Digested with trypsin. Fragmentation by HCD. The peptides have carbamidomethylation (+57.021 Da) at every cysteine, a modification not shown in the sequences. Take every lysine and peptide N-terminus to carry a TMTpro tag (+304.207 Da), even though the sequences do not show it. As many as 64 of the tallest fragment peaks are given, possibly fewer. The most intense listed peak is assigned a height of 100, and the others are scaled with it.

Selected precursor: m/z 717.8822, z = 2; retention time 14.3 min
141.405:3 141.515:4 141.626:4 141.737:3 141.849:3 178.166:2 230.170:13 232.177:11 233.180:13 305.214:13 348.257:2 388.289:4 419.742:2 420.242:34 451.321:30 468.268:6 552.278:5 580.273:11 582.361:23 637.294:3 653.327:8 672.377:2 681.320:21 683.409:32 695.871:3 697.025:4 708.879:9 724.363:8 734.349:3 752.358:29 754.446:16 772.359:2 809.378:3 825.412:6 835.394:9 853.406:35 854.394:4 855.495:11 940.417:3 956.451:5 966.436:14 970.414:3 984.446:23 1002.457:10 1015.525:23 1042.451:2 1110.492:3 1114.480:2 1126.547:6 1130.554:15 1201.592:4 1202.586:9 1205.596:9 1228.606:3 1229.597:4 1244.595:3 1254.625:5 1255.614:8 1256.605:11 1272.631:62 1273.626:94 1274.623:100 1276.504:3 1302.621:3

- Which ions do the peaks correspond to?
  305.21 -> tag ion, 419.74 -> y5-NH3++, 420.24 -> b1, 451.32 -> y1, 552.28 -> a2, 580.27 -> b2, 582.36 -> y2, 653.33 -> a3, 681.32 -> b3, 683.41 -> y3, 708.88 -> precursor-H2O++, 724.36 -> a4, 734.35 -> b4-H2O, 752.36 -> b4, 754.45 -> y4, 825.41 -> a5, 835.39 -> b5-H2O, 853.41 -> b5, 855.50 -> y5, 956.45 -> a6, 966.44 -> b6-H2O, 984.45 -> b6, 1015.53 -> y6

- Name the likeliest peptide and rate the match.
  - DCTATMK (99%)

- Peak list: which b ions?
  b1, b2, b3, b4, b5 and b6.

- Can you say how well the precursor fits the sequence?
  By calculation the m/z is 717.8825, which means an error of -0.4 ppm.